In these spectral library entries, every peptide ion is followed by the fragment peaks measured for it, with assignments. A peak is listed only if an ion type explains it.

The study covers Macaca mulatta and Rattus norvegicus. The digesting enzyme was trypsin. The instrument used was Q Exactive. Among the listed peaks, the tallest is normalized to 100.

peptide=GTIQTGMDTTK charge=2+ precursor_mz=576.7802
(84.0446,19) imm. Q-NH3
(84.0810,53) imm. K-NH3
(86.0967,100) imm. L/I
(101.0710,19) imm. Q
(104.0529,7) imm. M
(129.1019,78) y1-H2O
(130.0860,20) y1-NH3
(131.0809,6) a2
(147.1123,35) y1
(159.0762,9) b2
(248.1589,9) y2
(254.1489,17) b3-H2O
(349.2070,7) y3
(432.1994,7) y8-H2O^2
(464.2323,10) y4
(652.2943,21) y6
(753.3409,40) y7
(863.3822,8) y8-H2O
(864.3765,24) y8-NH3
(881.4000,11) y8
Estimated confidence: confident